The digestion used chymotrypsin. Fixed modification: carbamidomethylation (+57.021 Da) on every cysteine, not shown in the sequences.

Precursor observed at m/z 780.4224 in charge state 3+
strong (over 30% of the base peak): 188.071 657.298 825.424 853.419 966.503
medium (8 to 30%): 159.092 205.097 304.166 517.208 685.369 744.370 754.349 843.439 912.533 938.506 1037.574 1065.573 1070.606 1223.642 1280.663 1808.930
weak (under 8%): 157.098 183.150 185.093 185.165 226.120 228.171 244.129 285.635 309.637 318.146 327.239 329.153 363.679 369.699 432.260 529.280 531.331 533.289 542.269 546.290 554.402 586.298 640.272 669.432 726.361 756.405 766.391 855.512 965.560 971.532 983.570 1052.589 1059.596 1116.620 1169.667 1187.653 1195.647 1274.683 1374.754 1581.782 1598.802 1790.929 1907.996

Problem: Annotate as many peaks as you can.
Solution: 853.419 b8; 966.503 b9; 825.424 a8; 657.298 b6; 1065.573 b10; 205.097 y1; 938.506 a9; 304.166 y2; 1280.663 b13; 754.349 b7; 159.092 Imm-W; 1037.574 a10; 1808.930 b17; 1223.642 b12; 1195.647 a12; 1790.929 b17-H2O; 1059.596 y8; 228.171 internal KV; 1581.782 b15; 533.289 b10++; 1907.996 b18; 1274.683 y11; 329.153 b6++; 529.280 internal WDKV; 640.272 b6-NH3; 1116.620 y9; 327.239 internal KVV; 855.512 y7-H2O; 157.098 a2; 185.093 b2; 244.129 a3; 531.331 y4; 1187.653 y10; 432.260 y3; 542.269 b5

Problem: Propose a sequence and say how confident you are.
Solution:
* SPSNRDPVIVSAGWDKVVKVW (prob. 0.99)

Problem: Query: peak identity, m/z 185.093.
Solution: m/z 185.093 corresponds to b2, i.e. the first 2 residues (SP), charge 1+.